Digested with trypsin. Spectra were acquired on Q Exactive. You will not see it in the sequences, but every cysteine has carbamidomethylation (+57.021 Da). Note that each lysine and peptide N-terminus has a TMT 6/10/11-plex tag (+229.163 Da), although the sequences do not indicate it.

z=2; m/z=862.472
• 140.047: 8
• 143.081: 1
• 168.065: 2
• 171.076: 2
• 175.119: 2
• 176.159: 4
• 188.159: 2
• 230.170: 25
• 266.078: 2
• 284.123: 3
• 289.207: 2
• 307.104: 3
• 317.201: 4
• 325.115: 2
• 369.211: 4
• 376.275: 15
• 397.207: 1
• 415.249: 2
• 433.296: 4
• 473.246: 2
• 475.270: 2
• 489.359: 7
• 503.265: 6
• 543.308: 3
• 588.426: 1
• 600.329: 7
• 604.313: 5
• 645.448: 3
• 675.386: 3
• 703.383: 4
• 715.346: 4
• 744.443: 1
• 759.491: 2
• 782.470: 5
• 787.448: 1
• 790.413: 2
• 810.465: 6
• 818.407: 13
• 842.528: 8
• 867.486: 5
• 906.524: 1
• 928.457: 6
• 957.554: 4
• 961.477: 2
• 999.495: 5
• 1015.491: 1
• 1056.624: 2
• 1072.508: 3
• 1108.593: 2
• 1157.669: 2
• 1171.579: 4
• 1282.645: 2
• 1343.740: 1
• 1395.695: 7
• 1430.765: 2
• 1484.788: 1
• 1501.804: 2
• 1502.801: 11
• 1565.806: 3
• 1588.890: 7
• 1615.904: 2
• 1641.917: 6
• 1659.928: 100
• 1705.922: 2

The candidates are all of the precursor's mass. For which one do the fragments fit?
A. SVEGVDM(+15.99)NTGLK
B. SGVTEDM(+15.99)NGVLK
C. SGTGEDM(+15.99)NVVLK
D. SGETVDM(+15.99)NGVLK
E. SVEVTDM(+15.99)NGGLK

D: SGETVDM(+15.99)NGVLK. b and y ions matched: 3 for A, 9 for B, 5 for C, 11 for D and 3 for E.

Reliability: 99%
Fragment annotation:
230.170 cleaved tag
376.275 y1
818.407 b6
842.528 y6-CH4SO
489.359 y2
503.265 b3
604.313 b4
957.554 y7-CH4SO
1171.579 b10-CH4SO
317.201 b1
703.383 b5
1072.508 b9-CH4SO
675.386 a5
645.448 y4
1157.669 y9-CH4SO
759.491 y5
790.413 a6
475.270 a3
289.207 a1
1056.624 y8-CH4SO
1343.740 y11-CH4SO
588.426 y3
1015.491 b8-CH4SO
906.524 y6